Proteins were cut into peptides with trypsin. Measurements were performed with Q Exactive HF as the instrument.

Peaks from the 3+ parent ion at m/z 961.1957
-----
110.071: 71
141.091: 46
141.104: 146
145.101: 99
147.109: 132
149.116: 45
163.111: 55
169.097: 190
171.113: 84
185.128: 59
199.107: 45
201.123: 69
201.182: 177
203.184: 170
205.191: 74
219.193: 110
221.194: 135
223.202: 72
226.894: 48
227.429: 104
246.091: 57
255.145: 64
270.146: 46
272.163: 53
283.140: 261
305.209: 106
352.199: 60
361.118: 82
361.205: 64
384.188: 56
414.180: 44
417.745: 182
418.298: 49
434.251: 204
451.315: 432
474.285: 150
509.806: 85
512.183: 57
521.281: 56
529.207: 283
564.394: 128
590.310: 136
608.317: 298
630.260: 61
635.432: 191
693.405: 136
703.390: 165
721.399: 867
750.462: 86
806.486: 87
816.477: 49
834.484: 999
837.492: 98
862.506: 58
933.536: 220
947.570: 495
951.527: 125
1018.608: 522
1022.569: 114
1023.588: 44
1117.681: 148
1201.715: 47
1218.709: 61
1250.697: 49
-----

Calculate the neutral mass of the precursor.
2880.565 Da, from (m/z − 1.00728) × 3.

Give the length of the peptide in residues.
Length: 22 residues.

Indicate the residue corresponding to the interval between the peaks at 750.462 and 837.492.
Measured gap 87.030 versus residue mass 87.032: a match to serine (S).

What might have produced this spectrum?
{"(itraq8)-ESSLILAVTPANMDLANSDALK(itraq8)": "secure"}

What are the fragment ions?
169.10 → int PA
171.11 → int AV
185.13 → int LA
199.11 → int TP
201.12 → int SL
283.14 → int PAN
305.21 → cleaved tag
384.19 → int TPAN
414.18 → int PANM
434.25 → b1
451.32 → y1
521.28 → b2
529.21 → int PANMD
564.39 → y2
590.31 → b3-H2O
608.32 → b3
635.43 → y3
693.41 → a4
703.39 → b4-H2O
721.40 → b4
750.46 → y4
806.49 → a5
816.48 → b5-H2O
834.48 → b5
837.49 → y5
933.54 → y6-H2O
947.57 → b6
951.53 → y6
1018.61 → b7
1022.57 → y7
1117.68 → b8
1218.71 → b9
1250.70 → y9

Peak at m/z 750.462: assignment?
The peak at m/z 750.462 is y4: the last 4 residues (DALK), charge 1+.